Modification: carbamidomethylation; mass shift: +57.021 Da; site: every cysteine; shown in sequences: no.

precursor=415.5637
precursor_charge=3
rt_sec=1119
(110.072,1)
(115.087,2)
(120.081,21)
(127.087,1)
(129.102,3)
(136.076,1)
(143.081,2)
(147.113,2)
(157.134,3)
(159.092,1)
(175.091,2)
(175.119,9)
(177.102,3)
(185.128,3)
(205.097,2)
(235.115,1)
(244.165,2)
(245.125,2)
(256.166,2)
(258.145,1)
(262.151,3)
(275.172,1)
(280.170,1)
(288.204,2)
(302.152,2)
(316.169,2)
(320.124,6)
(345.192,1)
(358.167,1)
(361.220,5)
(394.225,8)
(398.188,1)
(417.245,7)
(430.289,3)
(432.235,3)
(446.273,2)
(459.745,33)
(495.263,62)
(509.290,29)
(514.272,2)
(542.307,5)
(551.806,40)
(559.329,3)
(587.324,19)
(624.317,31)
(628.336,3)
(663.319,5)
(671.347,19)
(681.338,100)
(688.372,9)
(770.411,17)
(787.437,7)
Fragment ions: {"175.119": "y1", "430.289": "y3", "559.329": "y4", "280.170": "y4(2+)", "688.372": "y5", "787.437": "y6", "394.225": "y6(2+)", "459.745": "y7(2+)", "495.263": "y8(2+)", "551.806": "y9(2+)", "587.324": "y10(2+)", "143.081": "b2", "256.166": "b3", "542.307": "y4-NH3", "671.347": "y5-NH3", "770.411": "y6-NH3", "115.087": "a2", "157.134": "internal-AL-CO", "185.128": "internal-AL", "302.152": "internal-AMV", "316.169": "internal-LAM"}
Rank 1: AALAMVEEVRR (near certain)
Modifications: none
Precursor error: -1.1 ppm
Matched intensity: 51%
Protein: H(+)-exporting diphosphatase (PPAR00522_LOCUS9440, A0A6U0VPJ2)
Residues: 607-617
Order not shown by the fragments: V9-R10

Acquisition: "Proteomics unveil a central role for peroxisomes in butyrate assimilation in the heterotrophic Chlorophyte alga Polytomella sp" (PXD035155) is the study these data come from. The sample was prepared from Polytomella sp. SAG 198.80. Protease used: trypsin. The mass spectrometer used for acquisition was Q Exactive HF.